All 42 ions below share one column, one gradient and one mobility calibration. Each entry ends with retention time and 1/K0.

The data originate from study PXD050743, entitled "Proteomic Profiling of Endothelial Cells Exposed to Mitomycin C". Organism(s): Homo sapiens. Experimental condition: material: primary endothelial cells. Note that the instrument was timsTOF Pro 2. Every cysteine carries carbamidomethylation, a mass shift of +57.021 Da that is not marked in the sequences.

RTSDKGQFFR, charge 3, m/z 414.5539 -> 1/K0 0.771, RT 9.1 min
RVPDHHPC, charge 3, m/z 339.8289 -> 1/K0 0.688, RT 5.3 min
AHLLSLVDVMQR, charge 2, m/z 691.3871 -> 1/K0 0.994, RT 44.9 min
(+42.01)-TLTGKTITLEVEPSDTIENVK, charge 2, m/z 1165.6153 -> 1/K0 1.257, RT 47.3 min
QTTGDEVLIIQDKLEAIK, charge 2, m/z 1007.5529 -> 1/K0 1.263, RT 47.9 min
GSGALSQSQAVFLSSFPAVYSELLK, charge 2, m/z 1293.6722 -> 1/K0 1.382, RT 62.3 min
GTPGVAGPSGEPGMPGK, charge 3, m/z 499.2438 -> 1/K0 0.754, RT 24.0 min
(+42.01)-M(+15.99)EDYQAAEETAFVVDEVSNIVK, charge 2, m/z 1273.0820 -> 1/K0 1.308, RT 63.4 min
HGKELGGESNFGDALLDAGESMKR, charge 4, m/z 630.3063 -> 1/K0 0.933, RT 34.3 min
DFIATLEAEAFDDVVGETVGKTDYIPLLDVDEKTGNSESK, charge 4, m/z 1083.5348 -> 1/K0 1.019, RT 63.3 min
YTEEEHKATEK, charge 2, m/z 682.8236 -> 1/K0 0.920, RT 5.2 min
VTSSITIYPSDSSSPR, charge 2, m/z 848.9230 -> 1/K0 1.069, RT 24.8 min
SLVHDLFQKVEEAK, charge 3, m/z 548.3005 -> 1/K0 0.822, RT 43.3 min
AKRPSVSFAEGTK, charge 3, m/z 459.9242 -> 1/K0 0.807, RT 10.1 min
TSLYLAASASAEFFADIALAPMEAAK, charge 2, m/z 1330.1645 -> 1/K0 1.392, RT 64.2 min
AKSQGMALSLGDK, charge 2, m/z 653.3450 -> 1/K0 0.950, RT 17.1 min
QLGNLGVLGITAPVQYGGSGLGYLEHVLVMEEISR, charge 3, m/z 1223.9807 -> 1/K0 1.172, RT 62.7 min
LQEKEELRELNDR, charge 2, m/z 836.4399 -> 1/K0 1.061, RT 12.8 min
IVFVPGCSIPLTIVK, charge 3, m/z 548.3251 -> 1/K0 0.876, RT 57.3 min
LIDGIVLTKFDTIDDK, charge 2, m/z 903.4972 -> 1/K0 1.170, RT 49.5 min
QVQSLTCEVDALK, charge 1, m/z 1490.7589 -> 1/K0 1.554, RT 31.6 min
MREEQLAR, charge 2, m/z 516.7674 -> 1/K0 0.865, RT 7.5 min
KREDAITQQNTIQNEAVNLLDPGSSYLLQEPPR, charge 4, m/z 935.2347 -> 1/K0 1.066, RT 53.1 min
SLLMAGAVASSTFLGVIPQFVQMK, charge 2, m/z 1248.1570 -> 1/K0 1.316, RT 63.8 min
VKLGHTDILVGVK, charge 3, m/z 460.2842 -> 1/K0 0.761, RT 25.1 min
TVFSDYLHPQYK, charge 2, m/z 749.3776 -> 1/K0 1.050, RT 32.1 min
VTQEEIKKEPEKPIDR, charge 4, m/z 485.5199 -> 1/K0 0.808, RT 9.0 min
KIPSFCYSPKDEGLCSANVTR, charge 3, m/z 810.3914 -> 1/K0 0.949, RT 28.3 min
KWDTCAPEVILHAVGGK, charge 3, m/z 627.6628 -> 1/K0 0.879, RT 42.7 min
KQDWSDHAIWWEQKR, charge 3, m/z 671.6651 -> 1/K0 0.912, RT 26.1 min
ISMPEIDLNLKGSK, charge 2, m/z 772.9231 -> 1/K0 1.054, RT 41.4 min
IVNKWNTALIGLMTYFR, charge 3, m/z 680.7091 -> 1/K0 0.956, RT 61.4 min
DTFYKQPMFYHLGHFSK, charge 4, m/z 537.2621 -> 1/K0 0.799, RT 34.8 min
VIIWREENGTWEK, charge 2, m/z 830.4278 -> 1/K0 1.071, RT 28.0 min
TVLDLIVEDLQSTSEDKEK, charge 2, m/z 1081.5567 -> 1/K0 1.246, RT 60.2 min
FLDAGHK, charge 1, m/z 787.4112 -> 1/K0 0.992, RT 7.4 min
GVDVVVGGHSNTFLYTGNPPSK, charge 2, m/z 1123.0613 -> 1/K0 1.264, RT 33.8 min
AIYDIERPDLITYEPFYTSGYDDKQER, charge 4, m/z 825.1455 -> 1/K0 1.030, RT 50.4 min
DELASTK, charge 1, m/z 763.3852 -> 1/K0 1.038, RT 8.4 min
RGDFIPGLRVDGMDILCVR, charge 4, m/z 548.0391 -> 1/K0 0.827, RT 53.7 min
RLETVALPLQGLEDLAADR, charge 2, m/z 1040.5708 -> 1/K0 1.219, RT 57.2 min
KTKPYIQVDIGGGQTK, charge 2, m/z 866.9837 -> 1/K0 1.097, RT 18.3 min